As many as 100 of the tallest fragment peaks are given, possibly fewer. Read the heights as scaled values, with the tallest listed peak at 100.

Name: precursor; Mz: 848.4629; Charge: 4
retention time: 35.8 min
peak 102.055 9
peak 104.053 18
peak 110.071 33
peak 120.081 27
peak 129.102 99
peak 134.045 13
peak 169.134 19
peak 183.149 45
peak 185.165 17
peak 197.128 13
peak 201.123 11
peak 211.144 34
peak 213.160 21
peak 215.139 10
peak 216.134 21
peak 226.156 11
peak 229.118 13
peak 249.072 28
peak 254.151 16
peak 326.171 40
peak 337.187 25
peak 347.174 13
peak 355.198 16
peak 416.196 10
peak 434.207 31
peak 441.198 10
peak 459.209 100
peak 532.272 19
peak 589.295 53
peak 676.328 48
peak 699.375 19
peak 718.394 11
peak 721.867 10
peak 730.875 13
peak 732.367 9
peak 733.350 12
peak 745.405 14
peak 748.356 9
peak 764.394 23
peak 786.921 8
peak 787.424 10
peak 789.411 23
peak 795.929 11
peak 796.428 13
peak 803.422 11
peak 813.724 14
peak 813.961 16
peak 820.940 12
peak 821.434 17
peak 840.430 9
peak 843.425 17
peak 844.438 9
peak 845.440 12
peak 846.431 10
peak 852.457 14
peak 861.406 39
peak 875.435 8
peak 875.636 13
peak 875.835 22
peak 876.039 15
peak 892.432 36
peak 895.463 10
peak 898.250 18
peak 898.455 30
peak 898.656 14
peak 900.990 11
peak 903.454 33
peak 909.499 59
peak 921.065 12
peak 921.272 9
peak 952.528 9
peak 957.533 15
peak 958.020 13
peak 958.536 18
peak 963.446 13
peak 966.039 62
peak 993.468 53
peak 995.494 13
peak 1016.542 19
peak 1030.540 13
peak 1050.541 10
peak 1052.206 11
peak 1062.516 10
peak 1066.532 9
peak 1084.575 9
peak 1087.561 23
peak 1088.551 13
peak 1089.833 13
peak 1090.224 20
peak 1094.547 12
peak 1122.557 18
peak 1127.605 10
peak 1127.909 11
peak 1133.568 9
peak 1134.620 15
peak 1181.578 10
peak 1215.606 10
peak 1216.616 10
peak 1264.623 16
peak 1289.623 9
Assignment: LVLTGADKHNLNNVTLNIPVGTLTCISGPSGSGK (confidence 0.90)
Modified residues: none
Theoretical neutral mass: 3389.7977 Da
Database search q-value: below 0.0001
Protein: UvrABC system protein A (Amuc_1452, B2UL01)
Location: 504-537
Protein's organism: Akkermansia muciniphila
Annotation: 110.071 immonium H, 129.102 y1-H2O, 185.165 a2, 213.160 b2, 254.151 int PVG, 355.198 int PVGT, 532.272 y6, 589.295 y7, 676.328 y8, 721.867 y16-H2O²⁺, 730.875 y16²⁺, 745.405 b14²⁺, 786.921 b15-H2O²⁺, 787.424 y17²⁺, 789.411 y9, 795.929 b15²⁺, 796.428 b15²⁺ M+1, 844.438 y18²⁺, 909.499 b17²⁺, 957.533 b18-NH3²⁺, 966.039 b18²⁺, 993.468 y11, 1088.551 y12-H2O, 1134.620 b22-NH3²⁺, 1264.623 y14

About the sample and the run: Species: Akkermansia muciniphila ATCC BAA-835. Recorded for this sample: strain: MucT (ATCC BAA-835); material: cells; medium: basal medium; treatment: vehicle control; time: 21 h. Protease: trypsin. Data were collected with HCD fragmentation on Orbitrap Exploris 480.